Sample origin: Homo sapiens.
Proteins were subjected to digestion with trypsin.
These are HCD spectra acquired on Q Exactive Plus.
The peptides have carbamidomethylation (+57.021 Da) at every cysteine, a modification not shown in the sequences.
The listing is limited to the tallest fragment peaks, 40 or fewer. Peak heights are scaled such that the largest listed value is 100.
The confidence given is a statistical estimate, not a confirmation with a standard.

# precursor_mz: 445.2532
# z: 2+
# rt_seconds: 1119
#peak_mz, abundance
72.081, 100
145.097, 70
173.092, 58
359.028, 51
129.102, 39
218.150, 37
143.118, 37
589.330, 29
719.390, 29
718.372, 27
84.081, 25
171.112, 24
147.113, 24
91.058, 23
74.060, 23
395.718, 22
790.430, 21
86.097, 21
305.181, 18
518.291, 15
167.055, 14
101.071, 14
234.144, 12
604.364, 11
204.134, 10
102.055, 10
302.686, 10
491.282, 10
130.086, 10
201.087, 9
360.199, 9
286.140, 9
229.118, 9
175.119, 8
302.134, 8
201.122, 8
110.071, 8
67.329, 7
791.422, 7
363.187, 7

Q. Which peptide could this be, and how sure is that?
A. {"VADIKESK": "very strong, 99%"}

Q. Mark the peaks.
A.
ion	m/z
y1+	147.11
y2+	234.14
y3+	363.19
y4+	491.28
y5+	604.36
y5++	302.69
y6+	719.39
y6++	360.20
y7+	790.43
y7++	395.72
b2+	171.11
b3+	286.14
y1-H2O+	129.10
y1-NH3+	130.09
a2+	143.12
internal DI-CO	201.12
internal DI	229.12
immonium V	72.08
immonium K-NH3	84.08
immonium L/I	86.10
immonium E	102.06

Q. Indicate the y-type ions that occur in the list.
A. y1, y2, y3, y4, y5, y6 and y7.